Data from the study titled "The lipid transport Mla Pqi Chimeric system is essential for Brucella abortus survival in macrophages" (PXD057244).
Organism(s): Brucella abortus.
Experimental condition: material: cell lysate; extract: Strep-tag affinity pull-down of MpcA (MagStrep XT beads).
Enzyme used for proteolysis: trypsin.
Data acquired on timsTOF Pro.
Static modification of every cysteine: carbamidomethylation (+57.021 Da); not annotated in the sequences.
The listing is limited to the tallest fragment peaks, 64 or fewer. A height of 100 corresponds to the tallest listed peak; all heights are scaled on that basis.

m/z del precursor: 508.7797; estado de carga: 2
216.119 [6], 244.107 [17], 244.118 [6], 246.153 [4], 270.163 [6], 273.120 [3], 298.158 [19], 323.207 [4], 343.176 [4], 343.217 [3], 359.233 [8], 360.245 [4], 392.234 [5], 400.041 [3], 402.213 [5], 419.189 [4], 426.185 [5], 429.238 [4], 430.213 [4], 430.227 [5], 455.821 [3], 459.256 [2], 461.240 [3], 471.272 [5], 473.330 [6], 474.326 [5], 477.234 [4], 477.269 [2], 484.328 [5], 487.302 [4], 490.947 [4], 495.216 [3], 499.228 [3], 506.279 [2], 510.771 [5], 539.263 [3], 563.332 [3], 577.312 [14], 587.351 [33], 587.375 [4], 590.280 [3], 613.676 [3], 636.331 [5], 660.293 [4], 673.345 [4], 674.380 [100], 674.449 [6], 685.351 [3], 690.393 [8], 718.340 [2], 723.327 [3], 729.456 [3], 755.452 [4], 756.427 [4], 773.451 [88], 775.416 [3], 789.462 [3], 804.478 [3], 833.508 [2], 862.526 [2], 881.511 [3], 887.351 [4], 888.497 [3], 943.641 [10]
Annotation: [(244.11, "b2"), (246.15, "y2"), (343.18, "b3"), (402.21, "a4"), (430.21, "b4"), (587.35, "y5"), (674.38, "y6"), (756.43, "y7-NH3"), (773.45, "y7")]
Possible identities:
1. GWVSDLLAR, 99%
Elemental formula: C46H73N13O13; Precursor error: -0.2 ppm; Cleavages seen: 4 of 8; Protein: Kinesin (BruAb1_1029, Q57DA5); Protein's organism: Brucella abortus; Order not shown by the fragments: G1-W2, D5-L7, A8-R9